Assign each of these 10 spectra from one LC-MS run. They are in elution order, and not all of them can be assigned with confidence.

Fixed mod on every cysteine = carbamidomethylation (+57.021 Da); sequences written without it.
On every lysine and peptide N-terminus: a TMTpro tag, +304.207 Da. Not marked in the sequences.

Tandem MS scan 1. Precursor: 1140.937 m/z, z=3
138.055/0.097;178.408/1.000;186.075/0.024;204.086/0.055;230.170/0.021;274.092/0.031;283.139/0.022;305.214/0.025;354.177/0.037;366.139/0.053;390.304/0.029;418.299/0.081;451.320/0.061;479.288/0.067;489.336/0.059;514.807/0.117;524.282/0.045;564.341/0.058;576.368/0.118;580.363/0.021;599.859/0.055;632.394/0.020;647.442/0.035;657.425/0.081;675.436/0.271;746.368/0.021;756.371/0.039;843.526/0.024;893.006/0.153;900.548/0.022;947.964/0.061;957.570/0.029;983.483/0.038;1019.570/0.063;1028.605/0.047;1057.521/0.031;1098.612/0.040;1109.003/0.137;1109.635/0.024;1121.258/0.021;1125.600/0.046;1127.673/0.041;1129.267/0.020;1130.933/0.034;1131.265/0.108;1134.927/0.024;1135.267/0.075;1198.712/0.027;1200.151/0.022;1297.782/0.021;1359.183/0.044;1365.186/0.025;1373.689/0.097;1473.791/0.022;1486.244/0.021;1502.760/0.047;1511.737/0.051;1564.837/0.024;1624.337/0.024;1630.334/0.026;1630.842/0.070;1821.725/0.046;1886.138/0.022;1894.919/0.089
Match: LASVPAGGAVAVSAAPGSAAPAAGSAPAAAEEK + a calcium ion in place of two protons (+37.947 Da) (site open), probable, 90%
Precursor neutral mass: 3419.789 Da
Marked peaks:
283.139  int(PAGG)
305.214  tag ion
354.177  int(PAGGA)
390.304  a1
418.299  b1
451.320  y1
489.336  b2
576.368  b3
580.363  y2
647.442  a4
657.425  b4-H2O
675.436  b4
756.371  y13++
843.526  b6
900.548  b7
947.964  y18++
957.570  b8
983.483  y19++
1028.605  b9
1057.521  y7
1127.673  b10
1134.927  precursor-H2O+++
1135.267  precursor-NH3+++
1198.712  b11
1297.782  b12
1365.186  y29-NH3++
1373.689  y29++
1511.737  y13
1894.919  y18

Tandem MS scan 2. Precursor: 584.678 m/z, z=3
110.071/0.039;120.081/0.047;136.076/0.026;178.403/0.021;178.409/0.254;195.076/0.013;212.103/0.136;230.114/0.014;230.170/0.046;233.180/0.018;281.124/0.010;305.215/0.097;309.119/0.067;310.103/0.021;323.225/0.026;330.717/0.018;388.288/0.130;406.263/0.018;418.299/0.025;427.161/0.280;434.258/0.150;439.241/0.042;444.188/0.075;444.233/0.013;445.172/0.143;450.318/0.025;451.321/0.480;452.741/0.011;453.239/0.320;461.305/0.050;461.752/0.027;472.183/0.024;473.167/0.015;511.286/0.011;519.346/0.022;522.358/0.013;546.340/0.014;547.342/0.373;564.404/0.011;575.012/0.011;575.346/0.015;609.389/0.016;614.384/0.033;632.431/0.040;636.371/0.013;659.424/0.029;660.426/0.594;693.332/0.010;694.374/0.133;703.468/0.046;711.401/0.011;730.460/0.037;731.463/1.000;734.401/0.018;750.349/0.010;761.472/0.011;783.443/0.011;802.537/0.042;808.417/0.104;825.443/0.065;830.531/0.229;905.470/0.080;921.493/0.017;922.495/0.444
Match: ELLAVPD(-h2o)NYK, probable, 90%
Molecular formula: C69[13C]14H132N14[15N]4O22
Calculated mass: 1751.0115 Da
Precursor neutral mass: 1751.012 Da
Marked peaks:
136.076  immonium Y
195.076  int(PD(-h2o))
305.215  tag ion
309.119  int(PD(-h2o)N)
406.263  a1
434.258  b1
451.321  y1
453.239  y5-NH3++
461.752  y5++
472.183  int(PD(-h2o)NY)
511.286  y6++
519.346  a2
547.342  b2
614.384  y2
632.431  a3
660.426  b3
703.468  a4
711.401  y3-NH3
731.463  b4
802.537  a5
808.417  y4-NH3
825.443  y4
830.531  b5
905.470  y5-NH3
922.495  y5

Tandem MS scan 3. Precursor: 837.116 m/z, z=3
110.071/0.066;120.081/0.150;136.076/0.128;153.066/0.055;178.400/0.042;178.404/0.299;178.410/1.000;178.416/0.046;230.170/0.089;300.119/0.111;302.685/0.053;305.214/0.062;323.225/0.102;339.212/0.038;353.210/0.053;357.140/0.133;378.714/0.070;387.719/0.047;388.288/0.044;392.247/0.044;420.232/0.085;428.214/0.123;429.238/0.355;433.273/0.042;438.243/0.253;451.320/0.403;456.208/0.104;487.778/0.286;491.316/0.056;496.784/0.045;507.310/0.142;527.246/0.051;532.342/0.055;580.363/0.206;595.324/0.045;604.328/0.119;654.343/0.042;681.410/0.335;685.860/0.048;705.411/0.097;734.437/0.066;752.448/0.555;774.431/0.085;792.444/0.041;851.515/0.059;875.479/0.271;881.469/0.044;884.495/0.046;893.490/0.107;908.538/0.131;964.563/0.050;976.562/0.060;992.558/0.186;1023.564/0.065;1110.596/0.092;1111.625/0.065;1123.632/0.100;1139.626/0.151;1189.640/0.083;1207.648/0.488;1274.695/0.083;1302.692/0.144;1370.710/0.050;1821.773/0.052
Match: SVP(ox)TSTVFYPSDGVATEK, favoured, 70% / none of these, outside chance, 30%
Precursor neutral mass: 2508.326 Da
Marked peaks:
120.081  immonium F
136.076  immonium Y
300.119  int(PSD)
305.214  tag ion
357.140  int(PSDG)
392.247  b1
451.320  y1
456.208  int(PSDGV)
491.316  b2
527.246  int(PSDGVA)
580.363  y2
595.324  y9-H2O++
604.328  y9++
681.410  y3
685.860  y10++
705.411  b4
734.437  y4-H2O
752.448  y4
774.431  b5-H2O
792.444  b5
851.515  y5
875.479  b6-H2O
893.490  b6
908.538  y6
964.563  a7
992.558  b7
1023.564  y7
1110.596  y8
1111.625  a8
1139.626  b8
1189.640  y9-H2O
1207.648  y9
1274.695  a9
1302.692  b9
1370.710  y10

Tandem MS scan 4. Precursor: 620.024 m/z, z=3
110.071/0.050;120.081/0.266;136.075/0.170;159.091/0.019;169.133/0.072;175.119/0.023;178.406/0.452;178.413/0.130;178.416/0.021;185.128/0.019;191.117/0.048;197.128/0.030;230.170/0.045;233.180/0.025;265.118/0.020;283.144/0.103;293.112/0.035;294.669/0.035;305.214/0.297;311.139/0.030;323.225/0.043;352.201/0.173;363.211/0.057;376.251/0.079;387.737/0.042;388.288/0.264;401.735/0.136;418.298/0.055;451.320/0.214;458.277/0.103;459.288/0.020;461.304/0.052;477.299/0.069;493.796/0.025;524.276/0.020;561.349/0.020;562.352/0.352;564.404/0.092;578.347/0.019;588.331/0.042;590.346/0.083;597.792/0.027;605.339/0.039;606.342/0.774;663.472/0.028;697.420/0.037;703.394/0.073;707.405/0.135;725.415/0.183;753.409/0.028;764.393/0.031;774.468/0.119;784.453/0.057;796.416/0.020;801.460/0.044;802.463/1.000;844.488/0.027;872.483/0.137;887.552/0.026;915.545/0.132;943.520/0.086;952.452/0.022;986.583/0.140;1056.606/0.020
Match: ATEPVIAFYE(-h2o)K, probable, 90%
Molecular formula: C76[13C]14H138N14[15N]4O23
Calculated mass: 1857.0533 Da
Precursor neutral mass: 1857.050 Da
Marked peaks:
120.081  immonium F
136.075  immonium Y
169.133  int(PV-CO)
185.128  int(IA)
197.128  int(PV)
283.144  int(FY-CO)
305.214  tag ion
311.139  int(FY)
363.211  y3++
376.251  b1
451.320  y1
459.288  b2-H2O
477.299  b2
562.352  y2
588.331  b3-H2O
606.342  b3
703.394  b4
707.405  y3-H2O
725.415  y3
774.468  a5
784.453  b5-H2O
802.463  b5
872.483  y4
887.552  a6
915.545  b6
943.520  y5
986.583  b7
1056.606  y6

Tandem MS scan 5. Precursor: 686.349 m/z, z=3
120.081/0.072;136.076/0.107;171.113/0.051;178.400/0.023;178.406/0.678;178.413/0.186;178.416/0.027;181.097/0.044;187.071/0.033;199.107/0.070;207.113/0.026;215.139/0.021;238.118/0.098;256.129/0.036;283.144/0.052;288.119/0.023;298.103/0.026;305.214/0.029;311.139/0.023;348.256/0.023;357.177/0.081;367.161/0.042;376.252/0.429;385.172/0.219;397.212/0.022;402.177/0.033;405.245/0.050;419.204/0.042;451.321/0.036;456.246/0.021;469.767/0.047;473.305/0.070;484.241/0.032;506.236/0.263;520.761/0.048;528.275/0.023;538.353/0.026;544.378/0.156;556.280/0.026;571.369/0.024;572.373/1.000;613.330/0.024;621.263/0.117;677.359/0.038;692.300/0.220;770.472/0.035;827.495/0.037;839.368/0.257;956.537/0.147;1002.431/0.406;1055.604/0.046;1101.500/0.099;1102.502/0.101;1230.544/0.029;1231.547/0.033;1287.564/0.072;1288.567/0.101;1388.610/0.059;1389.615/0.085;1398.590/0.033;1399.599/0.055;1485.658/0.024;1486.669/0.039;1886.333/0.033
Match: APVPTGEVYFADSFD(-h2o)R, probable, 85% / none of these, outside chance, 15%
Molecular formula: C89[13C]7H138N20[15N]2O28
Calculated mass: 2056.0226 Da
Precursor neutral mass: 2056.025 Da
Marked peaks:
120.081  immonium F
136.076  immonium Y
171.113  int(PT-CO)
181.097  int(PT-H2O)
187.071  int(GE)
199.107  int(PT)
238.118  int(PTG-H2O)
256.129  int(PTG)
288.119  int(TGE)
305.214  tag ion
311.139  y5++
348.256  a1
376.252  b1
385.172  int(PTGE)
402.177  y3-NH3
419.204  y3
473.305  b2
484.241  int(PTGEV)
506.236  y4
544.378  a3
572.373  b3
621.263  y5
692.300  y6
770.472  b5
827.495  b6
839.368  y7
956.537  b7
1002.431  y8
1055.604  b8
1101.500  y9
1102.502  y9 13C
1230.544  y10
1231.547  y10 13C
1287.564  y11
1288.567  y11 13C
1388.610  y12
1389.615  y12 13C
1485.658  y13
1486.669  y13 13C

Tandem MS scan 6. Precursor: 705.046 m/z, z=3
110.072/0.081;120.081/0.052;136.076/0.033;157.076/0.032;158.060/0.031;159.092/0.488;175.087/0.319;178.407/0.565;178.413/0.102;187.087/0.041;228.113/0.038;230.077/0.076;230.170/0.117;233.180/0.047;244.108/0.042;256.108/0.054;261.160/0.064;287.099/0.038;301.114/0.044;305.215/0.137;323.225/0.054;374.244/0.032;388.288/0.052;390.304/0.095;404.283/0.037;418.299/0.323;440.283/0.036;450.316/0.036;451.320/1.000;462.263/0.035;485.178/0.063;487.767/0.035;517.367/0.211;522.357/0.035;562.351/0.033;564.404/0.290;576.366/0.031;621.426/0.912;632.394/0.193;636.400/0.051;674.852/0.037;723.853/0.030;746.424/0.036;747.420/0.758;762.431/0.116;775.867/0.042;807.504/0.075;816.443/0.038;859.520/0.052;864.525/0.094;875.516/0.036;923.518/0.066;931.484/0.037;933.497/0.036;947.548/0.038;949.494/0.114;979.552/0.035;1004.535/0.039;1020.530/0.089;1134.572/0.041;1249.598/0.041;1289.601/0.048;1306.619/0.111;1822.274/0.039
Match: IVDDW(ox)ANDGWGLK, favoured, 75% / none of these, outside chance, 25%
Precursor neutral mass: 2112.116 Da
Marked peaks:
159.092  immonium W
230.077  int(ND)
244.108  int(GW)
287.099  int(NDG)
301.114  int(AND)
305.215  tag ion
390.304  a1
418.299  b1
451.320  y1
517.367  b2
564.404  y2
621.426  y3
632.394  b3
674.852  y9-H2O++
747.420  b4
807.504  y4
864.525  y5
931.484  b5-H2O
949.494  b5
979.552  y6
1020.530  b6
1134.572  b7
1249.598  b8
1289.601  b9-NH3
1306.619  b9

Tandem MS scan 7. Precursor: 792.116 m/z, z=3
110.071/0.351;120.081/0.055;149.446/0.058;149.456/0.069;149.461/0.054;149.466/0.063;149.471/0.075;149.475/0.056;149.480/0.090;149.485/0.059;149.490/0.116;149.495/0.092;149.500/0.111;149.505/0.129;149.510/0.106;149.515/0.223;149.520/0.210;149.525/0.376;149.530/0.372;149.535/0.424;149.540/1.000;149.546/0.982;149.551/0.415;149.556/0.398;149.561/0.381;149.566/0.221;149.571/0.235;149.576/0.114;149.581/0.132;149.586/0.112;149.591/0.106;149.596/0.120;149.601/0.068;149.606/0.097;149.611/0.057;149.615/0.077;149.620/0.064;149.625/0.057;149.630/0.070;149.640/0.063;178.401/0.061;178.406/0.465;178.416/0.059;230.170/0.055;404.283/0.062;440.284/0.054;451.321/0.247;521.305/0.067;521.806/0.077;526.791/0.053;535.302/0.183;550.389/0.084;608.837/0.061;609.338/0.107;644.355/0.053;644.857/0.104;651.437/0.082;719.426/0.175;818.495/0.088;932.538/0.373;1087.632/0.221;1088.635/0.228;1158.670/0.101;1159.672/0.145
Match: VSLDVNHFAPD(-h2o)ELTVK, uncertain, 55% / VSLDVNHFAPDE(-h2o)LTVK, outside chance, 30% / none of these, outside chance, 15%
Localization is not certain.
Precursor neutral mass: 2373.326 Da
Marked peaks (first sequence):
110.071  immonium H
120.081  immonium F
404.283  b1
451.321  y1
526.791  b7-NH3++
535.302  b7++
550.389  y2
608.837  b8++
644.355  b9++
644.857  y9-NH3++
651.437  y3
719.426  b4
818.495  b5
932.538  b6
1087.632  y7
1088.635  y7 13C
1158.670  y8
1159.672  y8 13C

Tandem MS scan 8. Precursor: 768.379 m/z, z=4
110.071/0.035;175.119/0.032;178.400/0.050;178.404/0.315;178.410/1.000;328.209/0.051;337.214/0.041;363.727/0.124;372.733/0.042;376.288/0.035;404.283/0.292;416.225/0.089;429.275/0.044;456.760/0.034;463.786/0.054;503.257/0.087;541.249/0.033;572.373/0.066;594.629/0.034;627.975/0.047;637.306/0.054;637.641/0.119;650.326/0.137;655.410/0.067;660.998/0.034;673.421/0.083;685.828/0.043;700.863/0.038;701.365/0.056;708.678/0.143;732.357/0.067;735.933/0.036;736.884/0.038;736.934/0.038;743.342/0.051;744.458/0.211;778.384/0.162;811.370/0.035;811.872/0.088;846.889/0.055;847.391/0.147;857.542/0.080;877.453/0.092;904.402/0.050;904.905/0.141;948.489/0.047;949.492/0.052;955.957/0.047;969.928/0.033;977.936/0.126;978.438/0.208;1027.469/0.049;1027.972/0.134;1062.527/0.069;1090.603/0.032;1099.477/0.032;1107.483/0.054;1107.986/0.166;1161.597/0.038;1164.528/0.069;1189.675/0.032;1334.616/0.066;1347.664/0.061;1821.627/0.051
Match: VPATALCVFDAHDGEVNAVQFSPGSR with a sodium ion in place of a proton (+21.982 Da); the site is not settled, probable, 90%
Precursor neutral mass: 3069.487 Da
Marked peaks:
110.071  immonium H
175.119  y1
376.288  a1
404.283  b1
416.225  y4
503.257  y5
541.249  y15+++
572.373  b3
637.306  y12-NH3++
650.326  y6
655.410  b4-H2O
673.421  b4
744.458  b5
778.384  y7
811.370  y15++
846.889  y16++
857.542  b6
877.453  y8
904.402  y17++
948.489  y9
949.492  y9 13C
977.936  y18++
978.438  y18++ 13C
1027.469  y19++
1062.527  y10
1107.483  y20++
1161.597  y11
1347.664  y13

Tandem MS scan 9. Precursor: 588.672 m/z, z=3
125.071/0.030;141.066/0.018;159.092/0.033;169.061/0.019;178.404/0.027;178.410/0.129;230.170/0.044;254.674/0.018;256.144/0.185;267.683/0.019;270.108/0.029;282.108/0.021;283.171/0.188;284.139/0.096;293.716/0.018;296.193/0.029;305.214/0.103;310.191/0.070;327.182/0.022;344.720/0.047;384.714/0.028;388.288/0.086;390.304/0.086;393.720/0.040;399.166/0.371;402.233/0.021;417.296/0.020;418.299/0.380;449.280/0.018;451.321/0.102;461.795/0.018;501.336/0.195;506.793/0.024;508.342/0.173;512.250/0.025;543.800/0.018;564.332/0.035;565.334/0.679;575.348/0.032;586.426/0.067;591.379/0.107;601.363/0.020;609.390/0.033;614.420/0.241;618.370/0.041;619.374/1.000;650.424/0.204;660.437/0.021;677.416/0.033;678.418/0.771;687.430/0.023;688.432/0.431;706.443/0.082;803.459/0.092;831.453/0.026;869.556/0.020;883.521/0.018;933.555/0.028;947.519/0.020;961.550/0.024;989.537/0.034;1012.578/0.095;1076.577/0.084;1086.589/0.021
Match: IM(ox)LPWDPT(-h2o)GK, probable, 85% / none of these, outside chance, 15%
Molecular formula: C70[13C]14H132N14[15N]4O20S
Calculated mass: 1762.9937 Da
Precursor neutral mass: 1762.994 Da
Marked peaks:
141.066  int(T(-h2o)G)
159.092  immonium W
254.674  y2++
256.144  int(PW-CO)
284.139  int(PW)
296.193  y3++
305.214  tag ion
344.720  y4++
390.304  a1
393.720  y5-NH3++
399.166  int(PWD)
402.233  y5++
418.299  b1
451.321  y1
501.336  b2-CH4SO
508.342  y2
512.250  int(LPWD)
543.800  y7++
565.334  b2
591.379  y3
614.420  b3-CH4SO
650.424  a3
678.418  b3
688.432  y4
803.459  y5
933.555  a5
961.550  b5
989.537  y6
1012.578  b6-CH4SO
1076.577  b6
1086.589  y7

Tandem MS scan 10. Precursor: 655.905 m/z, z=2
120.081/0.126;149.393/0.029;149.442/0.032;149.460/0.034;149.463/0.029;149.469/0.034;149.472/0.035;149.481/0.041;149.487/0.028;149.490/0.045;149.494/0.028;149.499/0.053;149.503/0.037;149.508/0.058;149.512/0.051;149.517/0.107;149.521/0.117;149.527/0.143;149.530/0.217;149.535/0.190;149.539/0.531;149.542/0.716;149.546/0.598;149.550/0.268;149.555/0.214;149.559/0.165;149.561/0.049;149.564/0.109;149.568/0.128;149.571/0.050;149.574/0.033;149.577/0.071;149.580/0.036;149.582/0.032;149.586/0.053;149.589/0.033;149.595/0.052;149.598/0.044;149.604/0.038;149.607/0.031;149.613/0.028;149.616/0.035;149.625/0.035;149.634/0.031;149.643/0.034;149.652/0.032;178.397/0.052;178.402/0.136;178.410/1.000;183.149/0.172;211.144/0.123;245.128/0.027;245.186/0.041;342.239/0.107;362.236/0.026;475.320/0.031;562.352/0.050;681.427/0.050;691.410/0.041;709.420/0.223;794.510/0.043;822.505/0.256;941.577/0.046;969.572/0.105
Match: GLSFLFPLL, probable, 85% / none of these, outside chance, 15%
Molecular formula: C60[13C]7H104N10[15N]2O14
Calculated mass: 1309.7971 Da
Precursor neutral mass: 1309.795 Da
Marked peaks:
120.081  immonium F
245.186  y2
342.239  y3
362.236  b1
475.320  b2
562.352  b3
681.427  a4
691.410  b4-H2O
709.420  b4
794.510  a5
822.505  b5
941.577  a6
969.572  b6

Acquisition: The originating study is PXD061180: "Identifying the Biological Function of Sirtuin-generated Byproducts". Species of origin: Homo sapiens. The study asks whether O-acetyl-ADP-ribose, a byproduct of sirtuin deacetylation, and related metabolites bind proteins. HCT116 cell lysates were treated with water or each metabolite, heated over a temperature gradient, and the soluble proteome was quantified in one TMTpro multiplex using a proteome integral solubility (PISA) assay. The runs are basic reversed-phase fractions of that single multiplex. Experimental condition: strain: HCT116; material: cell lysate; extract: soluble fraction after 48-58 °C heat gradient; multiplexed treatments: water control, O-acetyl-ADP-ribose, ADP-ribose, nicotinamide, NAD, AMP (1 mM each). Digestion protease: trypsin. Acquired on Orbitrap Fusion Lumos with HCD.